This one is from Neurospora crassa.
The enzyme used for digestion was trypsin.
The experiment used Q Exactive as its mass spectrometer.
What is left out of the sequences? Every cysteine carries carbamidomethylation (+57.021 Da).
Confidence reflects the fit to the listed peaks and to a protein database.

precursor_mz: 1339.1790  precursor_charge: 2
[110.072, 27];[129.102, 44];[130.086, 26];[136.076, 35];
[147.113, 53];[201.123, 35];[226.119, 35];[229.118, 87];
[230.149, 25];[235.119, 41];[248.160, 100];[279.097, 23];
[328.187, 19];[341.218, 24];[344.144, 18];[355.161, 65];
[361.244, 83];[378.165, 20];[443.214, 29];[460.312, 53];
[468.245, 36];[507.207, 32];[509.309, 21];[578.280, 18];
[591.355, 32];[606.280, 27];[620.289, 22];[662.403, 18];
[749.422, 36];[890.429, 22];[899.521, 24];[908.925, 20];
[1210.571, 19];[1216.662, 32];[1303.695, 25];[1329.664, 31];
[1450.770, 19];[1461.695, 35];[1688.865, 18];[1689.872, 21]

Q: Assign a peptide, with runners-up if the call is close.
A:
  VEVDYLNGVHTFSPQEISAMVLTK: 99%

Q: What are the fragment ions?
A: 147.113 -> y1 | 248.160 -> y2 | 361.244 -> y3 | 460.312 -> y4 | 591.355 -> y5 | 749.422 -> y7 | 1216.662 -> y11 | 1303.695 -> y12 | 1450.770 -> y13 | 1688.865 -> y15 | 229.118 -> b2 | 328.187 -> b3 | 443.214 -> b4 | 606.280 -> b5 | 890.429 -> b8 | 1461.695 -> b13 | 129.102 -> y1-H2O | 130.086 -> y1-NH3 | 230.149 -> y2-H2O | 1210.571 -> b11-NH3 | 201.123 -> a2 | 578.280 -> a5 | 226.119 -> int(PQ) | 279.097 -> int(DY) | 344.144 -> int(EVD) | 355.161 -> int(PQE) | 378.165 -> int(VDY) | 468.245 -> int(PQEI) | 507.207 -> int(EVDY) | 110.072 -> immonium H | 136.076 -> immonium Y | 1689.872 -> y15 13C

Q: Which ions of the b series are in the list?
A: b2, b3, b4, b5, b8 and b13.